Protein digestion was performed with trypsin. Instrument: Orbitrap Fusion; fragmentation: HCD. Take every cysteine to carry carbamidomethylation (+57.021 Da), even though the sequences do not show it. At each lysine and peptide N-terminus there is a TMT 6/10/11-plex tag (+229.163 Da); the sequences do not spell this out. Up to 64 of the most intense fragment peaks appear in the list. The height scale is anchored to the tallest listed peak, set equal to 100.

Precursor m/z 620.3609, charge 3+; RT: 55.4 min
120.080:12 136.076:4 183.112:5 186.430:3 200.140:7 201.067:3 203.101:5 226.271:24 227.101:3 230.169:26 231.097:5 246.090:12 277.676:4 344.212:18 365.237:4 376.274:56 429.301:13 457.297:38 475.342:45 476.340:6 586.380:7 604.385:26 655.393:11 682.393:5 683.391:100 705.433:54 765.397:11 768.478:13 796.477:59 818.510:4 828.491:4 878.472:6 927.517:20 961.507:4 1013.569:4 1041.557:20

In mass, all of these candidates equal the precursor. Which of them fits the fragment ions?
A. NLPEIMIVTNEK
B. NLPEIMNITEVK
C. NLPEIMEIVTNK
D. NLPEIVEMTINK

Result: B, NLPEIMNITEVK.

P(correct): 99%
Marked peaks: 376.274 = y(1), 475.342 = y(2), 604.385 = y(3), 705.433 = y(4), 818.510 = y(5), 344.212 = b(1), 457.297 = b(2), 683.391 = b(4), 796.477 = b(5), 927.517 = b(6), 1041.557 = b(7), 586.380 = y(3)-H2O, 429.301 = a(2), 655.393 = a(4), 768.478 = a(5), 1013.569 = a(7), 203.101 = int TE-CO, 227.101 = int PE, 231.097 = int TE, 246.090 = int MN, 230.169 = whole tag